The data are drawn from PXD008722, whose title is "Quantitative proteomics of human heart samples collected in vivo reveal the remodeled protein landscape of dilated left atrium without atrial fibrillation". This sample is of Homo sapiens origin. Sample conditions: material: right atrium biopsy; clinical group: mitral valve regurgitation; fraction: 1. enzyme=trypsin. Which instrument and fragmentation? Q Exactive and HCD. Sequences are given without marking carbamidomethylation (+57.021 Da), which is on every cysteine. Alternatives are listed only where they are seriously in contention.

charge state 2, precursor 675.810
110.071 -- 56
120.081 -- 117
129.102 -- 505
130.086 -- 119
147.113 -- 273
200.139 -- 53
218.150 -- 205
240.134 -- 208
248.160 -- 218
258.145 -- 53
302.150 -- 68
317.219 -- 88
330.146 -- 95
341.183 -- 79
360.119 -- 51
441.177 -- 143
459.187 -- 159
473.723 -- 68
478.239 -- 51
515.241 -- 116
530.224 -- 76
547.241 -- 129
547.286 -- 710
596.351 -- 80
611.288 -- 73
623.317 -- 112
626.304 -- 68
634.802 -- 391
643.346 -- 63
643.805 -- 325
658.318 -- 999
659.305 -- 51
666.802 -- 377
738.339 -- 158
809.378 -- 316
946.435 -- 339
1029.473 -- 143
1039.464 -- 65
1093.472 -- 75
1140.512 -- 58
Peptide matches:
#1 EKM[+15.9949]HADNNFTK: 99%
Elemental formula: C56H87N17O20S
Theoretical neutral mass: 1349.6034 Da
Bond coverage: 8 of 10
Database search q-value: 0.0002
Organism: Homo sapiens
Residues the ladder does not order: N7-F9
Matched peaks:
129.102	y1-H2O
666.802	parent-H2O^2+
946.435	y8
643.805	parent-CH4SO^2+
809.378	y7
147.113	y1
248.160	y2
240.134	b2-H2O
738.339	y6
1029.473	y9-CH4SO
547.241	y9^2+
130.086	y1-NH3
120.081	imm. F
515.241	y9-CH4SO^2+
623.317	y5
341.183	b3-CH4SO
1093.472	y9
611.288	y10^2+
473.723	y8^2+
1039.464	b9-CH4SO
1140.512	b10-CH4SO
110.071	imm. H
258.145	b2
478.239	b4-CH4SO